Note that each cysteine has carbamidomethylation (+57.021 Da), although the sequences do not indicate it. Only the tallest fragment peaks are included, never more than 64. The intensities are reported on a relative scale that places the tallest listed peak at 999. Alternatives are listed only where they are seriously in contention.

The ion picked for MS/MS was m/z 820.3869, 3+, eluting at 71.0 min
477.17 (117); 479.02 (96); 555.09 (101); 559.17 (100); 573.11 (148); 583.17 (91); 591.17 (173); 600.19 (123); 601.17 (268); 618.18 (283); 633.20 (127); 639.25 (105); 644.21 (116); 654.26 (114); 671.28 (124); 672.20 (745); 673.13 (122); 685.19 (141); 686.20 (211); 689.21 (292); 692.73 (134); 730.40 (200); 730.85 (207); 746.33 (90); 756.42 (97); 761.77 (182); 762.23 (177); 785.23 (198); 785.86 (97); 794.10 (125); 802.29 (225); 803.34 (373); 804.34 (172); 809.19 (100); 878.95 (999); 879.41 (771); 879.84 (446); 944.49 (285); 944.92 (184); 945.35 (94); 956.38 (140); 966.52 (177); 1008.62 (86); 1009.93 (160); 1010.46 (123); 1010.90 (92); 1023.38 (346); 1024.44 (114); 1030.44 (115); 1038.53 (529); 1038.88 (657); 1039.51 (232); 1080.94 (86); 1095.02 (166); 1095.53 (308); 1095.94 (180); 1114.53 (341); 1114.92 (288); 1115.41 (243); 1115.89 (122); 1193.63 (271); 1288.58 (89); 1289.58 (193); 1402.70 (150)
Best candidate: GNVLGMMPHPENLIEAAHGGSDGR
Probability: 0.90
Not ruled out: nothing close
Modified residues: none
Formula: C102H163N33O34S2
Theoretical neutral mass: 2458.1482 Da
Precursor mass error: -3.8 ppm
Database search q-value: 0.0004
Precursor neutral mass: 2458.139 Da
Order not fixed by the main ion series: G1-V3, P8-H9, P10-N12, E15-A16, H18-D22, G23-R24
Assignments: b12²⁺ 639.25, y7 685.19, y8 756.42, y15²⁺ 761.77, y17²⁺ 878.95, y18²⁺ 944.49, y10 956.38, y19²⁺ 1009.93, y20²⁺ 1038.88, y21²⁺ 1095.02, b22²⁺ 1114.53

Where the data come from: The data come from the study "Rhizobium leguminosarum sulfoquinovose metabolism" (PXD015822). The sample analysed here came from Rhizobium cf. leguminosarum. Sample conditions: material: whole cell lysate; treatment: sulfoquinovose. Digestion of the proteins employed trypsin. These are CID spectra acquired on LTQ Orbitrap Elite. Low-resolution MS/MS; allow 0.5 m/z on fragment masses.